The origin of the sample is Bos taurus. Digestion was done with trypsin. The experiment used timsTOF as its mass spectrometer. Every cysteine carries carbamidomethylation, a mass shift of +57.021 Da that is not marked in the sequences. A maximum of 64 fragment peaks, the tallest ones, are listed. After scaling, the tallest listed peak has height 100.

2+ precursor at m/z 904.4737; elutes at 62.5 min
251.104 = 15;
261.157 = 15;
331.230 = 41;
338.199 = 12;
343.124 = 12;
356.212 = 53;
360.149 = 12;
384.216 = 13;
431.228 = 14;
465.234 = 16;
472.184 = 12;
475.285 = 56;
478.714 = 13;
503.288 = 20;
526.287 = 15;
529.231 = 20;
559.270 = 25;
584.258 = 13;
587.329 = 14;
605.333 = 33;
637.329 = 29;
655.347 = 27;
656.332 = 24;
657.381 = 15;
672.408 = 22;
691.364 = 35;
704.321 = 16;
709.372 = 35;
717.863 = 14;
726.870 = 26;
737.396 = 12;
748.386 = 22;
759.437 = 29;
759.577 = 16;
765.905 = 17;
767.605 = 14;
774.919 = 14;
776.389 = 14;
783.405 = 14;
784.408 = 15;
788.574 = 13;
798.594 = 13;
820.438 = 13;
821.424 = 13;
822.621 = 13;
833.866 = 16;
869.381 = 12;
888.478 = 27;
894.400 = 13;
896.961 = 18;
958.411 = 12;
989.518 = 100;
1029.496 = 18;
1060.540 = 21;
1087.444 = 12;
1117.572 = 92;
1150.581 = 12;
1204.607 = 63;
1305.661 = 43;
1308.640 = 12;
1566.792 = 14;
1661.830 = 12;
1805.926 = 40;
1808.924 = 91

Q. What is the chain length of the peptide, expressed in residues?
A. 17 residues in total.

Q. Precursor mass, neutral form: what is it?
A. M = (m/z − 1.00728) × 2 = 1806.933 Da.

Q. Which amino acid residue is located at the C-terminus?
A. Lysine [K].

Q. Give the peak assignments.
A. 261.157 internal IF; 331.230 y(3); 356.212 b(3); 503.288 b(4); 672.408 y(6); 691.364 b(6); 717.863 y(14)-18^2+; 726.870 y(14)^2+; 748.386 b(7); 759.437 y(7); 783.405 y(15)^2+; 888.478 y(8); 989.518 y(9); 1117.572 y(11); 1204.607 y(12); 1305.661 y(13); 1661.830 b(16)

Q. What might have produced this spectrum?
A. EIIFTSGATESNNIAIK [almost certain, 99%]

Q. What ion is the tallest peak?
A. The ion y(9) accounts for m/z 989.518: the last 9 residues (TESNNIAIK), charge 1+.

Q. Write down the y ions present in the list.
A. y3, y6, y7, y8, y9, y11, y12, y13, y14 and y15.